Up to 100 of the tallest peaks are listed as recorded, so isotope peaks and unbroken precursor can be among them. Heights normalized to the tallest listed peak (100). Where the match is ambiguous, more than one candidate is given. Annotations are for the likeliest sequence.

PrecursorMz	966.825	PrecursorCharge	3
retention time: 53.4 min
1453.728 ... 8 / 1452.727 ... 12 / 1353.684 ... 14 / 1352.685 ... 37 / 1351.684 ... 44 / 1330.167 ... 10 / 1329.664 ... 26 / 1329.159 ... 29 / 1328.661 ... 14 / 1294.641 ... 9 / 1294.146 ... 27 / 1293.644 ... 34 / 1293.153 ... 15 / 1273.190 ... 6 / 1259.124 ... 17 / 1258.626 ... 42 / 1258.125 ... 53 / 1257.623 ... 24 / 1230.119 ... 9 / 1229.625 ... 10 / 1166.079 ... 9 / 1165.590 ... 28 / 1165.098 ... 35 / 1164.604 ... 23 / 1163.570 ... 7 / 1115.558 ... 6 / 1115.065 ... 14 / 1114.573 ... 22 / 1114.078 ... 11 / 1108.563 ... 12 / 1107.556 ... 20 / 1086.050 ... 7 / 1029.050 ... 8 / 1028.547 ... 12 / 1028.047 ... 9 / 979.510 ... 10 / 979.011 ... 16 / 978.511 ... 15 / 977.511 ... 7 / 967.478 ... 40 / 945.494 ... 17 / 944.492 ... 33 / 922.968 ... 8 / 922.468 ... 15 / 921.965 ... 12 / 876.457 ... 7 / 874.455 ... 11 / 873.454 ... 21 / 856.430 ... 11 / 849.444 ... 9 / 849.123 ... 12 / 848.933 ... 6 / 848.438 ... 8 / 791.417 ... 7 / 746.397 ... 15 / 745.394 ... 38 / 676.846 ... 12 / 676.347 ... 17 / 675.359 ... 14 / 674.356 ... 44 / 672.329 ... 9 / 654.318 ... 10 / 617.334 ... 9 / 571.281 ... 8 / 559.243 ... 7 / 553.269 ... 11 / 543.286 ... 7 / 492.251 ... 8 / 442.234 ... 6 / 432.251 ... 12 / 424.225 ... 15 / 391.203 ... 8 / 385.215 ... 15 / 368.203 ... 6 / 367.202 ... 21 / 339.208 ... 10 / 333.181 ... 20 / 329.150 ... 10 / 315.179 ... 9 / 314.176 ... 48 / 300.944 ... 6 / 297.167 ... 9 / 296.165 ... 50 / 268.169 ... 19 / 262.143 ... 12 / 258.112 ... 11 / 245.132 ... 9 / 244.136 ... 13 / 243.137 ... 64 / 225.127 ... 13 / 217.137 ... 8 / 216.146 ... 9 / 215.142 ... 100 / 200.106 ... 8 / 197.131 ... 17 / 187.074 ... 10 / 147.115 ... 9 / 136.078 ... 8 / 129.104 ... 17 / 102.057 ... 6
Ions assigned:
147.115 y1 +K
262.143 y2 +D
333.181 y3 +A
432.251 y4 +V
617.334 y6 +GQ
674.356 y7 +G
745.394 y8 +A
873.454 y9 +Q
944.492 y10 +A
1107.556 y11 +Y
1351.684 y13 +PF
676.347 y13++
1452.727 y14 +T
848.438 y16++ +DK
921.965 y17++ +F
978.511 y18++ +I
1028.047 y19++ +V
1114.078 y21++ +GD
1164.604 y22++ +T
1257.623 y24++ +GE
1293.153 y25++ +A
1328.661 y26++ +A
243.137 b2 +EL
314.176 b3 +A
385.215 b4 +A
442.234 b5 +G
571.281 b6 +E
672.329 b7 +T
129.104 y1-H2O
244.136 y2-H2O
543.286 y5-NH3
856.430 y9-NH3
225.127 b2-H2O
296.165 b3-H2O
367.202 b4-H2O
424.225 b5-H2O
553.269 b6-H2O
654.318 b7-H2O
102.057 a1
215.142 a2
187.074 internal GE
200.106 internal AQ
217.137 internal PF-CO
245.132 internal PF
258.112 internal AGE
329.150 internal AAGE
391.203 internal FDK
492.251 internal FDKT
136.078 immonium Y
216.146 a2 isotope
297.167 b3-H2O isotope
315.179 b3 isotope
368.203 b4-H2O isotope
675.359 y7 isotope
676.846 y13++ isotope
746.397 y8 isotope
848.933 y16++ isotope
874.455 y9 isotope
922.468 y17++ isotope
922.968 y17++ 2nd isotope
945.494 y10 isotope
979.011 y18++ isotope
979.510 y18++ 2nd isotope
1028.547 y19++ isotope
1029.050 y19++ 2nd isotope
1108.563 y11 isotope
1114.573 y21++ isotope
1115.065 y21++ 2nd isotope
1115.558 y21++ 3rd isotope
1165.098 y22++ isotope
1165.590 y22++ 2nd isotope
1258.125 y24++ isotope
1258.626 y24++ 2nd isotope
1259.124 y24++ 3rd isotope
1293.644 y25++ isotope
1294.146 y25++ 2nd isotope
1294.641 y25++ 3rd isotope
1329.159 y26++ isotope
1329.664 y26++ 2nd isotope
1330.167 y26++ 3rd isotope
1352.685 y13 isotope
1353.684 y13 2nd isotope
1453.728 y14 isotope
Hits: {"ELAAGETGDVIFDKTPFYAQAGGQVADK": 0.99}
Formula: C129H196N32O44 | Share of listed intensity explained: 89% | Bond coverage: 22 of 27 | Source protein: Alanine--tRNA ligase (alaS, A0A1D2KAI1) | Location: 487-514 | Measured neutral mass: 2897.453 Da | Stretches of unproven order: E1-L2, G8-D9, D13-K14, P16-F17, G23-Q24

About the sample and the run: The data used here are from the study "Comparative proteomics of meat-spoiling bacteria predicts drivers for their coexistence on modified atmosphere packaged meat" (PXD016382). Recorded for this sample: material: bacterial cells; medium: meat simulation medium; time: exponential growth phase. The proteins underwent trypsin digestion. Measured on Q Exactive HF-X (HCD).